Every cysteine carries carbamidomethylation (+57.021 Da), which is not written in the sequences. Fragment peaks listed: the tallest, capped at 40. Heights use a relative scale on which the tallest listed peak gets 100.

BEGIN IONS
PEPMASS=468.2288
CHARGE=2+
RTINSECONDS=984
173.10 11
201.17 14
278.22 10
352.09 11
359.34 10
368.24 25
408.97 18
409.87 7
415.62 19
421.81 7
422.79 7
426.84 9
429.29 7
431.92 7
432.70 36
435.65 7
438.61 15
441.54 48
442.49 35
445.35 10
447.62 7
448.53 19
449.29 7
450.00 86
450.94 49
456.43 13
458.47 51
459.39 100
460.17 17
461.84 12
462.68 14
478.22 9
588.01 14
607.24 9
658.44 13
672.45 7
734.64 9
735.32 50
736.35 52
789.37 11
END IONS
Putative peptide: AEQETVMK - high, 99%
Modified residues: none | Molecular formula: C38H66N10O15S | Monoisotopic mass: 934.4430 Da | Error: +0.1 ppm | Share of listed intensity explained: 41% | Species: Eubacterium limosum | Residues whose order the peaks leave open: T5-V6
Labelled peaks:
precursor-H2O^2+: 459.39
b4: 458.47
y6: 735.32
y7^2+: 432.70
y6^2+: 368.24
b2: 201.17
b6: 658.44
b7: 789.37
a2: 173.10
y2: 278.22
y3-H2O or y6-H2O^2+: 359.34
y4: 478.22
y5: 607.24

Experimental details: The sample material stems from Eubacterium limosum. Recorded for this sample: strain: ATCC 8486; material: cells; medium: defined medium with 50 mM proline betaine; treatment: growth substrate proline betaine. For digestion, trypsin was used. Instrument = Orbitrap Fusion. MS2 resolution: low (0.5 m/z tolerance).